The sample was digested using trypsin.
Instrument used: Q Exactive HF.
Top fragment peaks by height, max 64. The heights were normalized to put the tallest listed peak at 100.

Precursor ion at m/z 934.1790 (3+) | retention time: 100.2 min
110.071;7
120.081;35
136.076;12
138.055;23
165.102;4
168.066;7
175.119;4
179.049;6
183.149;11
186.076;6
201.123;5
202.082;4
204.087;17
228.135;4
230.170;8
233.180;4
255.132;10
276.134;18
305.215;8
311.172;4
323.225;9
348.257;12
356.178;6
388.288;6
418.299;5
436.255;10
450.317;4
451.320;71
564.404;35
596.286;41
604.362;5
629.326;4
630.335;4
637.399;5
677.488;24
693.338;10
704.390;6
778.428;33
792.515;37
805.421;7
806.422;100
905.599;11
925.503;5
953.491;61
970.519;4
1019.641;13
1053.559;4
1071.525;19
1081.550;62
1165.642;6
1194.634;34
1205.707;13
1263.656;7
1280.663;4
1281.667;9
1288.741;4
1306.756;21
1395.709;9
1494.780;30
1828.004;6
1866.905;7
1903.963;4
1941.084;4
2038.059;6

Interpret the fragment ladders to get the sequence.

The precursor's neutral mass is 2799.515 Da, given m/z 934.1790 and charge 3+.

y series, read from the C-terminus, beginning at water plus a proton (19.018):
y1 451.320: +432.302 = K(+304.21)
y2 564.404: +113.084 = L/I
y3 677.488: +113.084 = L/I
y4 792.515: +115.027 = D
y5 905.599: +113.084 = L/I
y6 1019.641: +114.042 = N
y? 1205.707: +186.066 = a gap consistent with W, or A + D, or E + G
y? 1306.756: +101.049 = T
Taking the last y ion from MH+ leaves 1493.77 = unidentified residues

b series, read from the N-terminus, beginning at a proton (1.007):
b1 436.255: +435.248 = M with the terminal +304.21
b2 596.286: +160.031 = C(+57.02)
b3 693.338: +97.052 = P
b4 806.422: +113.084 = L/I
b5 953.491: +147.069 = F
b6 1081.550: +128.059 = Q
b7 1194.634: +113.084 = L/I
b8 1281.667: +87.033 = S
b9 1395.709: +114.042 = N
b10 1494.780: +99.071 = V

The steps fix [+304.2071]-MC[+57.0215]PLFQLSNVT[186.066 Da]NLDLLK[+304.2071], where a mass stands for residues that they leave open. Each L may be isoleucine.

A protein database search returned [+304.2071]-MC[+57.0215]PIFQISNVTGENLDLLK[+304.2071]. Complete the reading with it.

GE accounts for the 186.066 gap (calc. 186.064).
The peptide's calculated mass is 2799.516 Da.

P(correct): 0.99
Fragment matches: 120.081 imm F | 201.123 IS internal | 202.082 SN internal | 228.135 NL internal | 276.134 FQ internal | 305.215 tag ion | 436.255 b1 | 451.320 y1 | 564.404 y2 | 596.286 b2 | 677.488 y3 | 693.338 b3 | 778.428 a4 | 792.515 y4 | 806.422 b4 | 905.599 y5 | 953.491 b5 | 1019.641 y6 | 1053.559 a6 | 1081.550 b6 | 1194.634 b7 | 1205.707 y8 | 1263.656 b8-H2O | 1281.667 b8 | 1288.741 y9-H2O | 1306.756 y9 | 1395.709 b9 | 1494.780 b10